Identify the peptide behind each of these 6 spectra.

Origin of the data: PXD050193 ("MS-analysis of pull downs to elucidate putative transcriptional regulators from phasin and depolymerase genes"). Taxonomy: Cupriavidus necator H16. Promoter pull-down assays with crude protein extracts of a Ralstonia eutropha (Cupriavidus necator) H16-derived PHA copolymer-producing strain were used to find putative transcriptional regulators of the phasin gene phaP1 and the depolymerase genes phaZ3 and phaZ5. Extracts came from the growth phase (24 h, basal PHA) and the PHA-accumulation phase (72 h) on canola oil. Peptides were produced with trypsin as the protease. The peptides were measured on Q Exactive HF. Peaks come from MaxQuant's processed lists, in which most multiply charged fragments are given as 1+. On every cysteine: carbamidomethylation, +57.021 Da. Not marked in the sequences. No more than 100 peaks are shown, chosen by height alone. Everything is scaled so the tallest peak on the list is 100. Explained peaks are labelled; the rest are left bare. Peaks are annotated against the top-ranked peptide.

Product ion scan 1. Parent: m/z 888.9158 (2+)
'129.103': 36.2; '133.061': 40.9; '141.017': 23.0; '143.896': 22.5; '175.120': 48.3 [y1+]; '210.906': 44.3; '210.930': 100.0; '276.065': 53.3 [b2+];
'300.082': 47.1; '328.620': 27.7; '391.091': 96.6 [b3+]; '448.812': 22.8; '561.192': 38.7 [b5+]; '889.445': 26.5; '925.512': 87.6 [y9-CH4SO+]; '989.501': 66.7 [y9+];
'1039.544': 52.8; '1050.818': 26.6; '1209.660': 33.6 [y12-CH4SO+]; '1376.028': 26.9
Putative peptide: DCDLGLNPATM(ox)GEVIR
Confidence: high, 90%
Mass error: -0.7 ppm | Share of listed intensity explained: 46% | Bonds covered: 5 of 15 | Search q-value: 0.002 | Protein match: Ribosome-recycling factor (frr, Q0KA19) | Organism: Cupriavidus necator | Measured neutral mass: 1775.817 Da

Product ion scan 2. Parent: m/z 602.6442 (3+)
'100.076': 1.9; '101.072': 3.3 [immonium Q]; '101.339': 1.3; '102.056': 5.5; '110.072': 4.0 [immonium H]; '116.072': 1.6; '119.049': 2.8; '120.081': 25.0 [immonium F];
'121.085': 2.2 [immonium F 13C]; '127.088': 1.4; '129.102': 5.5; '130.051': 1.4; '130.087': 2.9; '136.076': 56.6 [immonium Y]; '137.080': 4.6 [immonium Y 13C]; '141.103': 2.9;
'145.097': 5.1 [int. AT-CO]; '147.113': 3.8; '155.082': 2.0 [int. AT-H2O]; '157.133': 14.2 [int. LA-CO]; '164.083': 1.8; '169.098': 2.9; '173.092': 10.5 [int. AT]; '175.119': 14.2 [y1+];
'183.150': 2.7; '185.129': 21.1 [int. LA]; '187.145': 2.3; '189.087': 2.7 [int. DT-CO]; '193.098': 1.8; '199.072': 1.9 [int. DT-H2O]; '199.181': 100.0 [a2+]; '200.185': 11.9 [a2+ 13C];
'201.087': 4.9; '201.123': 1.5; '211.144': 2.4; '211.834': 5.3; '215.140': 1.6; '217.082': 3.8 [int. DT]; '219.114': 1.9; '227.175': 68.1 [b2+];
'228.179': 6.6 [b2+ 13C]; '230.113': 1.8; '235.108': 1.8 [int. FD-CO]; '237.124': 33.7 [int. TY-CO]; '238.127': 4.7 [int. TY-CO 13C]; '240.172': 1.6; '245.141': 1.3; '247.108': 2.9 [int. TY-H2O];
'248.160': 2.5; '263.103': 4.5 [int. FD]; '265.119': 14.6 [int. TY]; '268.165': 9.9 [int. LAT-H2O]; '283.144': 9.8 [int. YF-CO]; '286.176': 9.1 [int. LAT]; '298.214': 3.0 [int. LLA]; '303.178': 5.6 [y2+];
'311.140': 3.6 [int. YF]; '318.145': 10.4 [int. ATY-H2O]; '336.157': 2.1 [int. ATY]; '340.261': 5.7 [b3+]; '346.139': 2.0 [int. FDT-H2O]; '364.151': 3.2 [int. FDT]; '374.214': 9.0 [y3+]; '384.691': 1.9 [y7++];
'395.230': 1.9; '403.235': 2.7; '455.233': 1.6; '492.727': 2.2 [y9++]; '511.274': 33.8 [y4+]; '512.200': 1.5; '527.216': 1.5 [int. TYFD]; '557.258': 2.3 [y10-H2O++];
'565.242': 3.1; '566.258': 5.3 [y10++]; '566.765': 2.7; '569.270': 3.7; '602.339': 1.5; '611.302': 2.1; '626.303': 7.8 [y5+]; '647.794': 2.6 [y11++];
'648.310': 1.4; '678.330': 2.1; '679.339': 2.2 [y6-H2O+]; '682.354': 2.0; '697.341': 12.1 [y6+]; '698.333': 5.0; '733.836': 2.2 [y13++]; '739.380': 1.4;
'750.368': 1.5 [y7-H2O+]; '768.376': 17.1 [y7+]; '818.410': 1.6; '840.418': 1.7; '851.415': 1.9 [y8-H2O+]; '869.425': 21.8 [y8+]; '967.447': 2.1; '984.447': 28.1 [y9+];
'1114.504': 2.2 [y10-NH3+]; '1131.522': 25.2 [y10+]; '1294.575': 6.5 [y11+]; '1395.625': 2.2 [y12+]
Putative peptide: LLLATYFDTAADHAQR
Confidence: very high, 99%
Mass error: -0.0 ppm | Share of listed intensity explained: 86% | Bonds covered: 14 of 15 | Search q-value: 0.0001 | Protein match: 5-methyltetrahydropteroyltriglutamate--homocysteine methyltransferase (metE, Q0K0V6) | Organism: Cupriavidus necator | Measured neutral mass: 1804.911 Da

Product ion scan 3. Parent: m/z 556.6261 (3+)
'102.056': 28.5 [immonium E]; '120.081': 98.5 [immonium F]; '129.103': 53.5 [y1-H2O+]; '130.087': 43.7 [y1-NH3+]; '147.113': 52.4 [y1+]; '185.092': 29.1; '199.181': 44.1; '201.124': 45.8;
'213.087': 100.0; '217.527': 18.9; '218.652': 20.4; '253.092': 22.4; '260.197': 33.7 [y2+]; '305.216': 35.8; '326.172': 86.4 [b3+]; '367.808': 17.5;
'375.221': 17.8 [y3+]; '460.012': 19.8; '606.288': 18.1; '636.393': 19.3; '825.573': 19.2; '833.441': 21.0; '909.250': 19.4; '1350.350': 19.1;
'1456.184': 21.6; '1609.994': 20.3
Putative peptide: LPDLIEFAQEHDLK
Confidence: high, 90%
Mass error: -0.1 ppm | Share of listed intensity explained: 45% | Bonds covered: 4 of 13 | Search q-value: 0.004 | Measured neutral mass: 1666.856 Da

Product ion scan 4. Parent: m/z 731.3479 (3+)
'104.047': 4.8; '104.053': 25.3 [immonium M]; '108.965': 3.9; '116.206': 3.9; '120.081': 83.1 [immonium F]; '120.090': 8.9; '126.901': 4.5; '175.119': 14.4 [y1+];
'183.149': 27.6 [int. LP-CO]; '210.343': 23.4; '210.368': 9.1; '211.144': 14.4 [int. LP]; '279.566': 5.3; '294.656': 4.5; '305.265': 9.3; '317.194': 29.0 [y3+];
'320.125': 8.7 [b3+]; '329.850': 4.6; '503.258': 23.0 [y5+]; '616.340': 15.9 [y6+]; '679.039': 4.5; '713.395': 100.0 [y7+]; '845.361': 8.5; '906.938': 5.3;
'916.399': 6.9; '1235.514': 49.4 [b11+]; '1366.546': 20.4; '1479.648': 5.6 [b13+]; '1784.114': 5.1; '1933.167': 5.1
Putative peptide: DGFASLREDEDMLPLADAAR
Confidence: high, 90%
Mass error: +0.1 ppm | Share of listed intensity explained: 74% | Bonds covered: 7 of 19 | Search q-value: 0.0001 | Protein match: DNA topoisomerase (topB, Q0K5G1) | Organism: Cupriavidus necator | Measured neutral mass: 2191.022 Da

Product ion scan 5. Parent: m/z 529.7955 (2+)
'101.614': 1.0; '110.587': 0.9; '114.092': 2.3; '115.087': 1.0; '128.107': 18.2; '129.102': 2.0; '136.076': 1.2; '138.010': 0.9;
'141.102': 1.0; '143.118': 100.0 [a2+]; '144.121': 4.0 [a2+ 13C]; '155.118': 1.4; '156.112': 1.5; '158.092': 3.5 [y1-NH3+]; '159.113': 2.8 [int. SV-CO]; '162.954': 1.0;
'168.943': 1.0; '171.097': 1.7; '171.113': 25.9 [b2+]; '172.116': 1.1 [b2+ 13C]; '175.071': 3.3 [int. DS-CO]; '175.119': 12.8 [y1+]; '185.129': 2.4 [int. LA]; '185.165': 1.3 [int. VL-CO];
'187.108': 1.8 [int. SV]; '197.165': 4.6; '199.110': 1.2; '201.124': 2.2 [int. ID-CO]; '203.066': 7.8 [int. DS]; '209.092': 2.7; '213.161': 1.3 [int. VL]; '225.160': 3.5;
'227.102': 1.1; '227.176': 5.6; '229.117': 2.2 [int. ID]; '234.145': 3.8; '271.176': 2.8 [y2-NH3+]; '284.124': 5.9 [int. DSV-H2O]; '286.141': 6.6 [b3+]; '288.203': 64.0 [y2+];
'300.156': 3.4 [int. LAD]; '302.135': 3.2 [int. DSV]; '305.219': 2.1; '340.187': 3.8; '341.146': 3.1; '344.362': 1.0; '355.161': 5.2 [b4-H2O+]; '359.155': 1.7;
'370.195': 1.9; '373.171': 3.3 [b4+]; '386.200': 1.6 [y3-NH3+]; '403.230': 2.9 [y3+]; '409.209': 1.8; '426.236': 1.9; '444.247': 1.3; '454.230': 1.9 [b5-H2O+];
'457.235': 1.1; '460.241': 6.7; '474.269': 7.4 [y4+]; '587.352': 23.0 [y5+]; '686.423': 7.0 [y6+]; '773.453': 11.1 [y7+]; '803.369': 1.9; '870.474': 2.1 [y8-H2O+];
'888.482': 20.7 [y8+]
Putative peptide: GIDSVLADLR
Confidence: very high, 99%
Mass error: -0.3 ppm | Share of listed intensity explained: 80% | Bonds covered: 8 of 9 | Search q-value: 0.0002 | Protein match: Large ribosomal subunit protein bL28 (rpmB, Q0K7B2) | Organism: Cupriavidus necator | Measured neutral mass: 1057.576 Da

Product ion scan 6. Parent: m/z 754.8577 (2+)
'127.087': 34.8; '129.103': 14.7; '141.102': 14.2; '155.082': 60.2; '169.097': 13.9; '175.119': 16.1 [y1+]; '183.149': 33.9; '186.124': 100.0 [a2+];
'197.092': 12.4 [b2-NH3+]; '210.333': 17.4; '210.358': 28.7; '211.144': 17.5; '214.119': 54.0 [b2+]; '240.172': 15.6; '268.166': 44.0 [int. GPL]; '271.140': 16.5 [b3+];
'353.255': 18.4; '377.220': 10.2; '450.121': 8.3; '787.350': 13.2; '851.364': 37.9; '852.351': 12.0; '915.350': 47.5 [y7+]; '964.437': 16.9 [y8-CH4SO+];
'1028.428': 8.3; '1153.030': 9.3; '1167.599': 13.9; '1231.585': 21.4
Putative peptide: NVGPLISM(ox)EEM(ox)TR
Confidence: high, 90%
Mass error: -0.1 ppm | Share of listed intensity explained: 43% | Bonds covered: 4 of 12 | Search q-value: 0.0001 | Protein match: NADH-quinone oxidoreductase (nuoG, Q0KCS4) | Organism: Cupriavidus necator | Measured neutral mass: 1507.701 Da